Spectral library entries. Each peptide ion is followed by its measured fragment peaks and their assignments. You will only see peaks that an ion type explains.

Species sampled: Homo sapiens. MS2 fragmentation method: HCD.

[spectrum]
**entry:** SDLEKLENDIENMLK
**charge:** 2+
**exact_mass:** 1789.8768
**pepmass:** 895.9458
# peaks
> 129.1026 <100> (y1-H2O)
> 1218.6136 <55> (y10)
> 1105.5297 <39> (y9)
> 147.1131 <32> (y1)
> 673.8578 <22> (y11 2+)
> 445.1915 <20> (b4)
> 976.4880 <20> (y8)
> 815.4187 <18> (b7)
> 260.1972 <17> (y2)
> 130.0865 <17> (y1-NH3)
> 686.3644 <16> (b6)
> 794.9114 <11> (y13 2+)
> 1346.7018 <11> (y11)
> 505.2782 <10> (y4)
> 316.1513 <10> (b3)
> 668.3625 <10> (b6-H2O)
> 862.4425 <10> (y7)
> 886.9543 <9> (prec-H2O 2+)
> 1200.6096 <8> (y10-H2O)
> 1475.7393 <8> (y12)
> 747.4009 <8> (y6)
Confidence: high, 99%